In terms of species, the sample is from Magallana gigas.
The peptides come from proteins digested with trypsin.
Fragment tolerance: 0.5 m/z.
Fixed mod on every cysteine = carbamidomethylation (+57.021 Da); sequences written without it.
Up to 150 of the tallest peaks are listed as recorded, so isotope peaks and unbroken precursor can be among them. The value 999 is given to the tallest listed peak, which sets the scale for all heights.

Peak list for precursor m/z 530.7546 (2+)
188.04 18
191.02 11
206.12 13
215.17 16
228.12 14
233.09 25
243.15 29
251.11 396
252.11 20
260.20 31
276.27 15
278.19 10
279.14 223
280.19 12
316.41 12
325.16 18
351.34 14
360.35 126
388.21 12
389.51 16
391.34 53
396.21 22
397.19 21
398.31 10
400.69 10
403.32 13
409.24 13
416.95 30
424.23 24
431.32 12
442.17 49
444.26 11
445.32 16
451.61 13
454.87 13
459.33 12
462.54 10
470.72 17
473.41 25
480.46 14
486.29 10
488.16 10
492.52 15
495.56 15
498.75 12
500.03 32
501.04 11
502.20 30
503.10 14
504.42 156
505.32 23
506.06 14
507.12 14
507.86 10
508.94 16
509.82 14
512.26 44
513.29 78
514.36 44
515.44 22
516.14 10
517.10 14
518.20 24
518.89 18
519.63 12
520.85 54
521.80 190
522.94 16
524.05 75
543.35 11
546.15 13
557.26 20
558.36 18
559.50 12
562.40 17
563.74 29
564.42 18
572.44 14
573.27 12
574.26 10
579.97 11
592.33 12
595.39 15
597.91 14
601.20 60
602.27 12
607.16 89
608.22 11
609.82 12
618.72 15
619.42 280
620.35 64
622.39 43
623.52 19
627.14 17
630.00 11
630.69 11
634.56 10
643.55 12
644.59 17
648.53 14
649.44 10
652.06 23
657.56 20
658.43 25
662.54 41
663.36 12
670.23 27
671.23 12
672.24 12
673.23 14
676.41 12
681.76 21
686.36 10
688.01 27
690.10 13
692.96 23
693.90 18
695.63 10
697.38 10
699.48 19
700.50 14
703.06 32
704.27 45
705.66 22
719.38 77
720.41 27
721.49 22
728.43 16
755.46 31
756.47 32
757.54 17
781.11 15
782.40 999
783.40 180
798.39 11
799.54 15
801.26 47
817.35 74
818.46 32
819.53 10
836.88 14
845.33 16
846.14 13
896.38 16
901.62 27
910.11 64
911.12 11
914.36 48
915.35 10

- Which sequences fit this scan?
  DYYDLMLK
Confidence: 99%

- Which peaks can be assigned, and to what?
  782.40 is y(6), 251.11 is a(2), 619.42 is y(5), 279.14 is b(2), 521.80 is parent-H2O++, 504.42 is y(4), 620.35 is y(5) isotope, 391.34 is y(3), 442.17 is b(3), 914.36 is b(7), 801.26 is b(6), 260.20 is y(2), 243.15 is y(2)-NH3, 670.23 is b(5), 424.23 is b(3)-H2O, 505.32 is y(4) isotope, 557.26 is b(4), 671.23 is b(5) isotope, 915.35 is b(7) isotope

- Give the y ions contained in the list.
  y2, y3, y4, y5 and y6.

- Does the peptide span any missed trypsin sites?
  None.